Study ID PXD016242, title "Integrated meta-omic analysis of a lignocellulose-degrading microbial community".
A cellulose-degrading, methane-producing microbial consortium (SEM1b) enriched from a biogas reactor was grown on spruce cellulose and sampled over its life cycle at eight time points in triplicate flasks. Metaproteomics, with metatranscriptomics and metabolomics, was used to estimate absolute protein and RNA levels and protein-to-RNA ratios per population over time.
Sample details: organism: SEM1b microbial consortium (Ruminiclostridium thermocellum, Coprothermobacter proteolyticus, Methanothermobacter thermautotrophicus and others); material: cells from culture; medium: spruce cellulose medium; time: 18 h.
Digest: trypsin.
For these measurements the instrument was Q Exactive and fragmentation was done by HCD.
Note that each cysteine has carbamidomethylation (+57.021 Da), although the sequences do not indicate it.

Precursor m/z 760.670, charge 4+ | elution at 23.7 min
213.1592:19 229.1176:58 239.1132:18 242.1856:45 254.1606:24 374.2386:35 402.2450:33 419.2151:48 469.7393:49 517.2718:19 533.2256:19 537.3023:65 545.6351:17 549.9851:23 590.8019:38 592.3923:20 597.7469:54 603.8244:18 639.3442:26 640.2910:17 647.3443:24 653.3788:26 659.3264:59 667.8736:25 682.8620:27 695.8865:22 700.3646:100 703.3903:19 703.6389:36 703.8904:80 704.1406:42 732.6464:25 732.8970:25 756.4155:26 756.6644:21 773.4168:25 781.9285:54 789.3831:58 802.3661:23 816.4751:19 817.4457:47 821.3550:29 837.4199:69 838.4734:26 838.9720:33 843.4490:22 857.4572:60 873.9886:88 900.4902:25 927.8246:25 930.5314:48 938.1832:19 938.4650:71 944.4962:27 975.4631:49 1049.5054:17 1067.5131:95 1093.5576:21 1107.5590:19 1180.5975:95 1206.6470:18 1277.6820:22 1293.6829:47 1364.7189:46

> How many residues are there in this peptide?
26 residues in total.

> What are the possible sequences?
LDLKPRPLKEDEQIAILETHYYGGIK
Posterior probability: 99%

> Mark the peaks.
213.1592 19 ?
229.1176 58 b2
239.1132 18 internal TH
242.1856 45 y2-H2O
254.1606 24 internal PR
374.2386 35 y4
402.2450 33 b7-NH3 2+
419.2151 48 y7 2+
469.7393 49 y8 2+
517.2718 19 ?
533.2256 19 ?
537.3023 65 y5
545.6351 17 ?
549.9851 23 ?
590.8019 38 y10 2+
592.3923 20 internal PRPLK
597.7469 54 ?
603.8244 18 ?
639.3442 26 ?
640.2910 17 ?
647.3443 24 y11 2+
653.3788 26 b11 2+
659.3264 59 ?
667.8736 25 ?
682.8620 27 y12 2+
695.8865 22 ?
700.3646 100 y6
703.3903 19 ?
703.6389 36 y24 4+
703.8904 80 y24 4+ isotope
704.1406 42 y24 4+ 2nd isotope
732.6464 25 ?
732.8970 25 ?
756.4155 26 parent-NH3 4+
756.6644 21 parent-NH3 4+ isotope
773.4168 25 b13-NH3 2+
781.9285 54 b13 2+
789.3831 58 ?
802.3661 23 ?
816.4751 19 ?
817.4457 47 ?
821.3550 29 ?
837.4199 69 y7
838.4734 26 b14 2+
838.9720 33 b14 2+ isotope
843.4490 22 ?
857.4572 60 y22 3+
873.9886 88 b15 2+
900.4902 25 ?
927.8246 25 ?
930.5314 48 b16 2+
938.1832 19 ?
938.4650 71 y8
944.4962 27 ?
975.4631 49 ?
1049.5054 17 y9-H2O
1067.5131 95 y9
1093.5576 21 ?
1107.5590 19 ?
1180.5975 95 y10
1206.6470 18 ?
1277.6820 22 ?
1293.6829 47 y11
1364.7189 46 y12